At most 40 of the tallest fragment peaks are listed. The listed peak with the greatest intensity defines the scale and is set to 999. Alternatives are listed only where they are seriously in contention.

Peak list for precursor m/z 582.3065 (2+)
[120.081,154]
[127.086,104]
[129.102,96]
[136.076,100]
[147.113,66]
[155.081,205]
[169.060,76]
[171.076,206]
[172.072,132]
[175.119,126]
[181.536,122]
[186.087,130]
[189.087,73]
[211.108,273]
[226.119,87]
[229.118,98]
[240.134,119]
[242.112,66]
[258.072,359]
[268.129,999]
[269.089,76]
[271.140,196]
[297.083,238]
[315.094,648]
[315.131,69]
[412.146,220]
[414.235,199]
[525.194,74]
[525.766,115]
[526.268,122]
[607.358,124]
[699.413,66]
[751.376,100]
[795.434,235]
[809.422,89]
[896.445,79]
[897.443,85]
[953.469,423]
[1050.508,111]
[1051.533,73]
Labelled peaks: [(175.119, "y1 +R"), (607.358, "y5"), (809.422, "y7 +SD"), (896.445, "y8 +S"), (953.469, "y9 +G"), (525.766, "y10 2+ +P"), (120.081, "imm(F)"), (526.268, "y10 2+ iso1"), (897.443, "y8 iso1")]
Match: LPGSSDSVVFR
Confidence: 99%
Modifications: none | Molecular formula: C51H82N14O17 | Bonds covered: 6 of 10 | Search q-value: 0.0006 | Observed mass: 1162.598 Da | Order taken from the database: S5-D6, S7-F10

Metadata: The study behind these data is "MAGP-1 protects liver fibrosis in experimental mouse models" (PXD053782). Sample origin: Mus musculus. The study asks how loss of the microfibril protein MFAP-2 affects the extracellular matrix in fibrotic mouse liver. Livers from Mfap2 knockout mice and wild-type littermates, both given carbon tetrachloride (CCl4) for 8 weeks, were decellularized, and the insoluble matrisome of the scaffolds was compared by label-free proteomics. The sample: material: liver extracellular matrix scaffold; genotype: wild type (Mfap2+/+ littermate); treatment: carbon tetrachloride (CCl4) injection; time: 8 weeks of CCl4; extract: decellularized insoluble matrix, in-solution digest. Protein digestion was performed with trypsin. Acquisition: HCD on LTQ Orbitrap Elite.